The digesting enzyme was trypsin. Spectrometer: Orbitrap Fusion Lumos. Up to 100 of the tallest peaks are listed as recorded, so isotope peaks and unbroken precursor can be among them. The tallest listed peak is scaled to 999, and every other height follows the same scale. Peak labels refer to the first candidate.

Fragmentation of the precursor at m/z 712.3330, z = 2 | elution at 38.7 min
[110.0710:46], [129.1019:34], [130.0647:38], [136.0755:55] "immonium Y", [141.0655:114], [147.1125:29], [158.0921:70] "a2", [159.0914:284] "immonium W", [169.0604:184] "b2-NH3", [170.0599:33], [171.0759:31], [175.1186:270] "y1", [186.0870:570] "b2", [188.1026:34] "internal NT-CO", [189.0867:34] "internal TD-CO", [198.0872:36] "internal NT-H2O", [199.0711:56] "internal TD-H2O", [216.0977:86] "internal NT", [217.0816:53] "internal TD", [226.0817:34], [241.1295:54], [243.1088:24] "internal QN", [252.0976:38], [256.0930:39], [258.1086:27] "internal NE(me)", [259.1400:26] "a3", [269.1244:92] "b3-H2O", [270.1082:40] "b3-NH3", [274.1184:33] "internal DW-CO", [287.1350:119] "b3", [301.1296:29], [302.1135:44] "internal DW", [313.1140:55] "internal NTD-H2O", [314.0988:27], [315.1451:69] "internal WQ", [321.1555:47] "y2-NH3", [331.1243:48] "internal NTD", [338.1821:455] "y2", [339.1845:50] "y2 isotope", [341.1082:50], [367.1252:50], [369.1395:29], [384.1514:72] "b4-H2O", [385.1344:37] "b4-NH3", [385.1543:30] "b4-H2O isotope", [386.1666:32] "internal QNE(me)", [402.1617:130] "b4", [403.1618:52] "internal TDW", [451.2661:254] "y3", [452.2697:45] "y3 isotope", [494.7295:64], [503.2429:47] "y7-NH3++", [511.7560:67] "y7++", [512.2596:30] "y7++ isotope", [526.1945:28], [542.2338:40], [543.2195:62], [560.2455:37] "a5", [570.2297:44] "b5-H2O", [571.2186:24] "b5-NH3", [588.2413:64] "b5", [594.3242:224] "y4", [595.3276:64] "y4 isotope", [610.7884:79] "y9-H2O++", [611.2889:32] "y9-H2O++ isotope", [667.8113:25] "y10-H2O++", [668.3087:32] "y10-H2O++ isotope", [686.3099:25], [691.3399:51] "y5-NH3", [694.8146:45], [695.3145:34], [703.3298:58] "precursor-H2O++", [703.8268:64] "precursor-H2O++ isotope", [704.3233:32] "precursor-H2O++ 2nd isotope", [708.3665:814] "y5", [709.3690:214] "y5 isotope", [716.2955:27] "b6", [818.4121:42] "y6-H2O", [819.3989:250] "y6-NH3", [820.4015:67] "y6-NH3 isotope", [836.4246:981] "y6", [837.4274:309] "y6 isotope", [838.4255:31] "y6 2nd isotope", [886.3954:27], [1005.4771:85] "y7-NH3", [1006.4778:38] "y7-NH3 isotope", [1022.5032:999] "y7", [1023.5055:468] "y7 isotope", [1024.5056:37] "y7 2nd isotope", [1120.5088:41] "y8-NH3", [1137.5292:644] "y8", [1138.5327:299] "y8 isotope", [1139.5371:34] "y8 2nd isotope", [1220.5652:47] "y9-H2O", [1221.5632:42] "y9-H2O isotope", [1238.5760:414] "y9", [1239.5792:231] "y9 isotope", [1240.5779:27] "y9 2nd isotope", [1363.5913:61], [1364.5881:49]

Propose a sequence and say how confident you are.
ANTDWQNE(me)IYR, probability 0.90

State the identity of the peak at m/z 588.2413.
m/z 588.2413: b5, the first 5 residues (ANTDW), charge 1+.